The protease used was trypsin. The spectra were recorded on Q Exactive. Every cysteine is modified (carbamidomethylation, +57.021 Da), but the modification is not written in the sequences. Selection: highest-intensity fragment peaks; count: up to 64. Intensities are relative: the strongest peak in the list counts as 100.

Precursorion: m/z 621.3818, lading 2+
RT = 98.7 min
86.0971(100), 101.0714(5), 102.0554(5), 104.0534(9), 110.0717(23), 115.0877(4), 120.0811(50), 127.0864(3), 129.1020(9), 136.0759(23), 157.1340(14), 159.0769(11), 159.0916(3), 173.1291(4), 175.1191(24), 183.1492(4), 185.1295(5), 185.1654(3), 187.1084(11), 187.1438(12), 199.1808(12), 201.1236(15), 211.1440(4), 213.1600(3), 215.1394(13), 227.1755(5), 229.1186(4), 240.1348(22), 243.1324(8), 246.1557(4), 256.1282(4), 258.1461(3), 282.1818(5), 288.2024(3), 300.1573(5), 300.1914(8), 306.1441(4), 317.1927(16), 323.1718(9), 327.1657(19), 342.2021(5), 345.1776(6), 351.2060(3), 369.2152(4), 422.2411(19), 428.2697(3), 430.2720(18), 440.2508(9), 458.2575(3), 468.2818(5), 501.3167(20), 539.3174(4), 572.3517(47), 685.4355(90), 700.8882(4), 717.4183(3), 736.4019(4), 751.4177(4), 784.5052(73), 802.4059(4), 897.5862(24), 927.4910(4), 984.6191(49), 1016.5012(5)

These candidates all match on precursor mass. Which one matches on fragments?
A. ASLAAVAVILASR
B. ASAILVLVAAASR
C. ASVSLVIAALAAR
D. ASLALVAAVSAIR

(C)

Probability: 0.99
Fragment annotation: {"y1": 175.1191, "y2": 246.1557, "y3": 317.1927, "y4": 430.2720, "y5": 501.3167, "y6": 572.3517, "y7": 685.4355, "y8": 784.5052, "y9": 897.5862, "y10": 984.6191, "b2": 159.0769, "b3": 258.1461, "b4": 345.1776, "b5": 458.2575, "b3-H2O": 240.1348, "b4-H2O": 327.1657, "b5-H2O": 440.2508, "b6-H2O": 539.3174, "internal IA-CO": 157.1340, "internal SL-CO": 173.1291, "internal IA": 185.1295, "internal LV-CO": 185.1654, "internal SV": 187.1084, "internal SL": 201.1236, "internal LV": 213.1600, "internal VSL-H2O": 282.1818, "internal VSL": 300.1914, "imm L/I": 86.0971}